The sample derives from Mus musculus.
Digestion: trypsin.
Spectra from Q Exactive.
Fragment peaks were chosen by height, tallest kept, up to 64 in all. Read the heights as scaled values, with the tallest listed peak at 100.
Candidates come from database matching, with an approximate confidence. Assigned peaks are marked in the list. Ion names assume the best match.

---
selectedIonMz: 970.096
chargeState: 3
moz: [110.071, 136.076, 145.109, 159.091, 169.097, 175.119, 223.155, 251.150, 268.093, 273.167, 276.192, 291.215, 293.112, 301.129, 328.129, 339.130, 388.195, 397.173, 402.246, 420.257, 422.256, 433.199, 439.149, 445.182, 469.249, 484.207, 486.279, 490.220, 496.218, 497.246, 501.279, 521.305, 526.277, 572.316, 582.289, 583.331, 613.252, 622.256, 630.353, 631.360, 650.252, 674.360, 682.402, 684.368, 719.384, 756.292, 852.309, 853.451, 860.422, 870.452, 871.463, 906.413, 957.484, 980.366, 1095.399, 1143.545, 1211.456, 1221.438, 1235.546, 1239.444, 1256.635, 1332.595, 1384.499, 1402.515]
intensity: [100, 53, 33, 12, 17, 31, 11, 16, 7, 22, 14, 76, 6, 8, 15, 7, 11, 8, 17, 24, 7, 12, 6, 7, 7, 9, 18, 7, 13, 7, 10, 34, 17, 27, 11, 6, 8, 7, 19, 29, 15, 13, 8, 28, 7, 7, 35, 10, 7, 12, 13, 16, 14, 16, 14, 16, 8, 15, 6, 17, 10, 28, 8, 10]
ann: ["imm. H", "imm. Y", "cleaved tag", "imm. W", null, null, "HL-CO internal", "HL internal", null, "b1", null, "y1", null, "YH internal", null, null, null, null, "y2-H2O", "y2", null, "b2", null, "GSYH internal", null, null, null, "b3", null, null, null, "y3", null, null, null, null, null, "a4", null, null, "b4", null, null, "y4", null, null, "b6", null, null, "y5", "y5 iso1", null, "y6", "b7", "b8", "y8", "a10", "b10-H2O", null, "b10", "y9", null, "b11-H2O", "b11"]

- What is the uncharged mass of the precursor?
  (m/z − 1.00728) × 3 = 2907.266 Da.

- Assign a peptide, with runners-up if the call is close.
  (+144.10)-QC(+57.02)GC(+57.02)SDQDGSYHLLGESWYTEK(+144.10) (confidence 99%)